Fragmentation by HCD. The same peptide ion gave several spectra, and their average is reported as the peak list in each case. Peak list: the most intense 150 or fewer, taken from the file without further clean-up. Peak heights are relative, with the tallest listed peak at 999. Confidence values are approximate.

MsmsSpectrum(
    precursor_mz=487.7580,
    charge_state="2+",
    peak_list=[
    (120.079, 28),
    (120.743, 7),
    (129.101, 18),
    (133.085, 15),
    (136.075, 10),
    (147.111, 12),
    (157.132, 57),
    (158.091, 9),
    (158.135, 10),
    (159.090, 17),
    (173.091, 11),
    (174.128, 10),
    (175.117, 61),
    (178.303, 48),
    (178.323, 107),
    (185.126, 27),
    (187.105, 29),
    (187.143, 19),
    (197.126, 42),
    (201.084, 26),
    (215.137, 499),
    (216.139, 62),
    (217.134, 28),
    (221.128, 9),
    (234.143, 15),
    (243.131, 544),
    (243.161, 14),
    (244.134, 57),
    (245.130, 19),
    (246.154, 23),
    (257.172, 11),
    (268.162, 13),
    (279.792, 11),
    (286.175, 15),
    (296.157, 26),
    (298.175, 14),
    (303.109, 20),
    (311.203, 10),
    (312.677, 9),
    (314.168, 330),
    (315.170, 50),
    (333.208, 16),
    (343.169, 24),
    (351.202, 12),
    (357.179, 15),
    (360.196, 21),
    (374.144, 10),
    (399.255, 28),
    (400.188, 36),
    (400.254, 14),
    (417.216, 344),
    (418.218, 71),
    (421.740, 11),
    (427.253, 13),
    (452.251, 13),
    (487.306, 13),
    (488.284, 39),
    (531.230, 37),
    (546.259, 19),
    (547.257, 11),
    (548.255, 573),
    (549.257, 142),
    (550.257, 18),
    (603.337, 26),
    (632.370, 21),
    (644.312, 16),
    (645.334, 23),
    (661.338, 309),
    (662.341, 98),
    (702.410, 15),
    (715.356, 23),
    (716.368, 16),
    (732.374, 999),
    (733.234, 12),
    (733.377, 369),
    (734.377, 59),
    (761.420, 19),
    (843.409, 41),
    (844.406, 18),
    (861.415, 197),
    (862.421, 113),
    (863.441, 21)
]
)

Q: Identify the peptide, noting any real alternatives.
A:
1. LEALMGNAR [0.99]

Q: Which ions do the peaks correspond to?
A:
175.117	y1
246.154	y2
360.196	y3
417.216	y4
548.255	y5
661.338	y6
732.374	y7
861.415	y8
243.131	b2
314.168	b3
427.253	b4
158.091	y1-NH3
343.169	y3-NH3
400.188	y4-NH3
531.230	y5-NH3
644.312	y6-NH3
843.409	y8-H2O
296.157	b3-H2O
215.137	a2
286.175	a3
399.255	a4
157.132	int AL-CO
173.091	int EA-CO
185.126	int AL
201.084	int EA
217.134	int LM-CO
245.130	int LM
303.109	int MGN
374.144	int MGNA
158.135	int AL-CO isotope
216.139	a2 isotope
244.134	b2 isotope
315.170	b3 isotope
400.254	a4 isotope
418.218	y4 isotope
549.257	y5 isotope
550.257	y5 2nd isotope
662.341	y6 isotope
733.377	y7 isotope
734.377	y7 2nd isotope
844.406	y8-H2O isotope
862.421	y8 isotope

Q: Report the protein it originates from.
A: Regulatory protein AsnC (asnC, P0ACI6), residues 14 to 22.

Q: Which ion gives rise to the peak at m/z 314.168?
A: Peak at m/z 314.168, assigned b3: the first 3 residues (LEA), charge 1+.

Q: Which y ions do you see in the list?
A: y1, y2, y3, y4, y5, y6, y7 and y8.

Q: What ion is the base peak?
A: Ion: y7. m/z: 732.374. Corresponds to the last 7 residues (ALMGNAR), charge 1+.